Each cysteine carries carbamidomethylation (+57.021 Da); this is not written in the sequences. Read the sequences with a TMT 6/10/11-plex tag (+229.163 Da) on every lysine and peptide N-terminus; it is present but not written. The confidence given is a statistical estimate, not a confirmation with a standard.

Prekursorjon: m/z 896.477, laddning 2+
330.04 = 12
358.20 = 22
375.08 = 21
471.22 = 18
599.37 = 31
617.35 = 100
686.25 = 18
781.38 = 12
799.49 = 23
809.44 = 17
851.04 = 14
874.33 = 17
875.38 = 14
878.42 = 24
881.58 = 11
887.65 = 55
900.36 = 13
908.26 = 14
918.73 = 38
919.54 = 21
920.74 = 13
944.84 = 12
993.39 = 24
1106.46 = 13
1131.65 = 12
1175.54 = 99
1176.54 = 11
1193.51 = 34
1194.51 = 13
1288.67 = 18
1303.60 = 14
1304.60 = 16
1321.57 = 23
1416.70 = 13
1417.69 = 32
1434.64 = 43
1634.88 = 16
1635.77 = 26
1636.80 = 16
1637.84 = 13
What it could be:
1. QLQSLTCDLESLR (very high, 99%)
Modifications: only the fixed ones; Intensity explained: 72%; Backbone bonds with an ion: 9 of 12; Taxon: Homo sapiens; Order not shown by the fragments: C7-D8, S11-R13
Interpreted peaks: 617.35: y5, 1175.54: b8, 887.65: precursor-H2O++, 1434.64: y12, 1193.51: y10, 1417.69: b10, 599.37: b3, 993.39: y8, 1321.57: y11, 799.49: b5, 358.20: b1, 375.08: y3, 471.22: b2, 1288.67: b9, 686.25: b4, 874.33: y7-H2O, 1304.60: y11-NH3, 1303.60: y11-H2O, 1416.70: y12-H2O, 1106.46: y9, 900.36: b6, 1194.51: y10 isotope, 781.38: b5-H2O, 330.04: a1

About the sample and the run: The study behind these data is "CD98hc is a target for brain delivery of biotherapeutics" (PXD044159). Derived from Homo sapiens. Digested with trypsin. Acquired on Orbitrap Fusion with CID. Low-resolution MS/MS; allow 0.5 m/z on fragment masses.